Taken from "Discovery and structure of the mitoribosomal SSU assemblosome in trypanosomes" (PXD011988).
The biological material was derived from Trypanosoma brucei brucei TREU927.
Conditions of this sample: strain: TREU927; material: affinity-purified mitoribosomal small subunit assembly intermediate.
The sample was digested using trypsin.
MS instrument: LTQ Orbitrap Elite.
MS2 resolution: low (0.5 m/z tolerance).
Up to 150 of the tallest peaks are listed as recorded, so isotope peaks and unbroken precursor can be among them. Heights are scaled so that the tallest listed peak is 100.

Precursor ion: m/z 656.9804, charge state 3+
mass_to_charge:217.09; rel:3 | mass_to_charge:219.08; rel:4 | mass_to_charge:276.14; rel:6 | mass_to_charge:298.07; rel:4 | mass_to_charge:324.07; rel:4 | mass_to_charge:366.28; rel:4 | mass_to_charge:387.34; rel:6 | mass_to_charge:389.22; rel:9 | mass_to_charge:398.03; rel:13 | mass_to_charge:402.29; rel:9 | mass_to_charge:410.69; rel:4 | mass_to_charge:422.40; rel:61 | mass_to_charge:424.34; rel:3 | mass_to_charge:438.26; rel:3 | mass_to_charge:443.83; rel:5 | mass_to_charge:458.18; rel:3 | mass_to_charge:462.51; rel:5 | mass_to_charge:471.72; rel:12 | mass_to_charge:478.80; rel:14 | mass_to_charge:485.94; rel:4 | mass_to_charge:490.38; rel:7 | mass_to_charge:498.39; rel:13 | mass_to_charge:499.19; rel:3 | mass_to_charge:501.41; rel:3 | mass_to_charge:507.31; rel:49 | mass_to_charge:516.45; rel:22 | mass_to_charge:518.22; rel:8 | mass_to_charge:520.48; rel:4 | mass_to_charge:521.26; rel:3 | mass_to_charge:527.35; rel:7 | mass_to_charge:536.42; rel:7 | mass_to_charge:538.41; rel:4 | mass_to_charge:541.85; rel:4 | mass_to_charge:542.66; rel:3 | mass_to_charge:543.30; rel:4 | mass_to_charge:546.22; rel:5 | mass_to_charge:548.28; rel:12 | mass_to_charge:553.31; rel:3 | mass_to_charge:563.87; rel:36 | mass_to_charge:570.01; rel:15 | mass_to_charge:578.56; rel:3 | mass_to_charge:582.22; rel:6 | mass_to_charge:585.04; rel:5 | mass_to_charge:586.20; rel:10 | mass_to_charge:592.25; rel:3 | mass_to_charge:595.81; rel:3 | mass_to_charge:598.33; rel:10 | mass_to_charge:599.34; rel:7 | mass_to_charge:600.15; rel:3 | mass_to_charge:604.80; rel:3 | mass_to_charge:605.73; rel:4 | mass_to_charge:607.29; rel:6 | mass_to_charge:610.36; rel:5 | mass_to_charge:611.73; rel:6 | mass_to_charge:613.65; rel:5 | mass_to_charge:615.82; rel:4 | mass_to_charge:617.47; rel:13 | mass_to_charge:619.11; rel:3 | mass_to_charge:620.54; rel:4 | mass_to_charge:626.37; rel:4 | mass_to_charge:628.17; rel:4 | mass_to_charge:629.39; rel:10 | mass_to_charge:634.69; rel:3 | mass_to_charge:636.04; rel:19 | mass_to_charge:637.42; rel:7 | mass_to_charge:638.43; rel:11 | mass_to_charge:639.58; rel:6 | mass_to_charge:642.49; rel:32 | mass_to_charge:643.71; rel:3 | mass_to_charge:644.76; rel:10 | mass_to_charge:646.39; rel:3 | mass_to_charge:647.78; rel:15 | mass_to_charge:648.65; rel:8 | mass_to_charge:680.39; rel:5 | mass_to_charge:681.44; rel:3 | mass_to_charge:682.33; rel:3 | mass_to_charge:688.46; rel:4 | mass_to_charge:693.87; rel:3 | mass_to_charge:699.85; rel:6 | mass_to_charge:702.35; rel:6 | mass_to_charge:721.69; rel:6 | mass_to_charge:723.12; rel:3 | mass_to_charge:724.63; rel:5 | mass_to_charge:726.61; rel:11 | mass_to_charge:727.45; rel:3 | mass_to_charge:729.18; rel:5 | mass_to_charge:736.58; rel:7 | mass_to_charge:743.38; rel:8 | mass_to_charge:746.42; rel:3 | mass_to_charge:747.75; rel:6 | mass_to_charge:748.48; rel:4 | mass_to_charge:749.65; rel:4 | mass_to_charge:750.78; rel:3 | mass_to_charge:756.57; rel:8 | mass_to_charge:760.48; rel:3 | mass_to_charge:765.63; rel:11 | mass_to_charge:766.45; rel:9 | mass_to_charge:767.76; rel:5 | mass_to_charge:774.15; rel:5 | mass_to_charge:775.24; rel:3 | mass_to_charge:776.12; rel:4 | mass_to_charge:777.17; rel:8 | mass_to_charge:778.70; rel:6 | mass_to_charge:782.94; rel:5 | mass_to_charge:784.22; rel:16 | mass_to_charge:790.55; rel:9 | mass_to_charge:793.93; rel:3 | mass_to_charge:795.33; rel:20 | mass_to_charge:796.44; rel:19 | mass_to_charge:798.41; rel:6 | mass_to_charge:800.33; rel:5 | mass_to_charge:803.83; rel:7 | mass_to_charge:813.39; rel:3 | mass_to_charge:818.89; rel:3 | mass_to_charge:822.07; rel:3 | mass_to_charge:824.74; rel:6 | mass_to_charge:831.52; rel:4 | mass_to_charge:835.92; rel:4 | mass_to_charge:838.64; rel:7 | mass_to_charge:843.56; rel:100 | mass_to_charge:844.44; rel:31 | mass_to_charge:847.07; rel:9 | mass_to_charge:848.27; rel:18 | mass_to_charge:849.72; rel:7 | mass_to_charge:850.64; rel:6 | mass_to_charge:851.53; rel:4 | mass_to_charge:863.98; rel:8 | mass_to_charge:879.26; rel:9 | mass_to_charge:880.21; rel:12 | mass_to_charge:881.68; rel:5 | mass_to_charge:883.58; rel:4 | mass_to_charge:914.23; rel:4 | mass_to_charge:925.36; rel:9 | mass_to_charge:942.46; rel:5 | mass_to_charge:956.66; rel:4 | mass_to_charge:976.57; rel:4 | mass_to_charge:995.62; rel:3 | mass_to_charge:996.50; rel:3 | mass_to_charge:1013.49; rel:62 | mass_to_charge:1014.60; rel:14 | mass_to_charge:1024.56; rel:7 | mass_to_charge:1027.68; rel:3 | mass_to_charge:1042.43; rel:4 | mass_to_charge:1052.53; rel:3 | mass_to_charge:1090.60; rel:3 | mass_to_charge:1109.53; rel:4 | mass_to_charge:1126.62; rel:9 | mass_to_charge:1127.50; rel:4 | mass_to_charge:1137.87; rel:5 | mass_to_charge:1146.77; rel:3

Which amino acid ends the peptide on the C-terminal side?
That is lysine (K).

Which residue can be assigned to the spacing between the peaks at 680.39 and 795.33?
The observed gap, 114.94, agrees with the residue mass of aspartate (D), 115.03.

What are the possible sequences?
QYEMQDFALPDLELEK
Posterior probability: 0.99

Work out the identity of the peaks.
843.56 y7, 1013.49 b8, 422.40 y7(2+), 507.31 b8(2+), 563.87 b9(2+), 844.44 y7 13C, 795.33 b6, 1014.60 b8 13C, 478.80 y8(2+), 498.39 b8-H2O(2+), 726.61 b12(2+), 389.22 y3, 925.36 b7-NH3, 1126.62 b9, 518.22 y4, 276.14 y2, 680.39 b5, 942.46 b7, 956.66 y8, 1127.50 b9 13C, 1027.68 y9, 746.42 y6

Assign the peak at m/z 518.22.
The signal at m/z 518.22 corresponds to y4, namely the last 4 residues (ELEK), charge 1+.